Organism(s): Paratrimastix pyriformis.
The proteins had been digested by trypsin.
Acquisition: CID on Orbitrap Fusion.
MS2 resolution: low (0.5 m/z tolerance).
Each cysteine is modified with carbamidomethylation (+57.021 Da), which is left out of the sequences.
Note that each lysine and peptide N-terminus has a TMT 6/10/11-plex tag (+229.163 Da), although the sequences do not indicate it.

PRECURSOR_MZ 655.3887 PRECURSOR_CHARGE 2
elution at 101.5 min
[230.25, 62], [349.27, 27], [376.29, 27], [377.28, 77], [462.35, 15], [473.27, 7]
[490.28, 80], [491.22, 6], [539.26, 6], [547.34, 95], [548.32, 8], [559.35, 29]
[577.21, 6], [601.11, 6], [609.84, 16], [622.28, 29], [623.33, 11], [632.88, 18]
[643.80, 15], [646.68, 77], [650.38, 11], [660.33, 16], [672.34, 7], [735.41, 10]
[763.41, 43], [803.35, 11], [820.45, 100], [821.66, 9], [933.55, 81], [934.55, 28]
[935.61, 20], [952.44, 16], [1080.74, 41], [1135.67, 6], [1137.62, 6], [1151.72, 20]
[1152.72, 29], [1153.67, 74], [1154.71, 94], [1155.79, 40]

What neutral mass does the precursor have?
The value is 1308.763 Da, the product of (m/z − 1.00728) and 2.

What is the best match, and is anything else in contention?
  FLCIGNK (prob. 0.99)

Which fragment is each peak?
376.29 y1; 547.34 y3; 660.33 y4; 820.45 y5; 933.55 y6; 377.28 b1; 650.38 b3; 763.41 b4; 349.27 a1; 462.35 a2; 622.28 a3; 735.41 a4; 490.28 y2 or b2; 646.68 prec-H2O^2+; 548.32 y3 isotope

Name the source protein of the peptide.
Histidinol-phosphate aminotransferase (PAPYR_5272, A0ABQ8UK18), residues 71 to 77.